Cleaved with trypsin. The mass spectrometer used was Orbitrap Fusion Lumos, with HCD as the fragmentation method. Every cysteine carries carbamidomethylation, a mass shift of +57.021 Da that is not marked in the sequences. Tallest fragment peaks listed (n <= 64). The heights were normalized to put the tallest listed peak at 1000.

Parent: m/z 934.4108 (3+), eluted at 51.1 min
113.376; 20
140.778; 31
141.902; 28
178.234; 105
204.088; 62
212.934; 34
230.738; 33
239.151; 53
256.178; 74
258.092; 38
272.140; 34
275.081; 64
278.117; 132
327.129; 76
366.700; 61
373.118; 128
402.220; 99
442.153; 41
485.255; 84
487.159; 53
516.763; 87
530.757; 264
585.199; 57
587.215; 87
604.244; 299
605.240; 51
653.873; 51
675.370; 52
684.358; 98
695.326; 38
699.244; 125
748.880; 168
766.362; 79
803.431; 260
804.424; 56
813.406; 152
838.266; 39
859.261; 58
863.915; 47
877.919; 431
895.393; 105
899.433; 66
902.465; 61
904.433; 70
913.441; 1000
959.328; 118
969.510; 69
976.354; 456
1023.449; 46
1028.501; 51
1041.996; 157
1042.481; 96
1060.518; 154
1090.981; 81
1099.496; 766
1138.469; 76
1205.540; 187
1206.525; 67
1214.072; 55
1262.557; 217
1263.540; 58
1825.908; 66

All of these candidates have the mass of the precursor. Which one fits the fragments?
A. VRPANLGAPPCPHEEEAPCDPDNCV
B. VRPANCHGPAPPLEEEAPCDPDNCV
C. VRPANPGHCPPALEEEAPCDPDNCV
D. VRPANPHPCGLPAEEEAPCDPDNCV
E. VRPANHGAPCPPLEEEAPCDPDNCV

The answer is E.

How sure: 99%
Peaks accounted for: 278.117 -> y2 +CV, 604.244 -> y5 +PDN, 976.354 -> y8 +PCD, 256.178 -> b2 +VR, 675.370 -> b6, 366.700 -> b7²⁺ +G, 803.431 -> b8 +A, 402.220 -> b8²⁺, 1060.518 -> b10 +PC, 530.757 -> b10²⁺, 684.358 -> b13²⁺ +PPL, 748.880 -> b14²⁺ +E, 813.406 -> b15²⁺ +E, 877.919 -> b16²⁺ +E, 913.441 -> b17²⁺ +A, 1041.996 -> b19²⁺ +PC, 1099.496 -> b20²⁺ +D, 1205.540 -> b22²⁺ +PD, 1262.557 -> b23²⁺ +N, 587.215 -> y5-NH3, 959.328 -> y8-NH3, 239.151 -> b2-NH3, 904.433 -> b17-H2O²⁺, 1090.981 -> b20-NH3²⁺, 258.092 -> internal PC, 275.081 -> internal NC, 327.129 -> internal PDN, 373.118 -> internal PCD, 487.159 -> internal PDNC, 585.199 -> internal PCDPD, 695.326 -> internal PPLEEE, 699.244 -> internal PCDPDN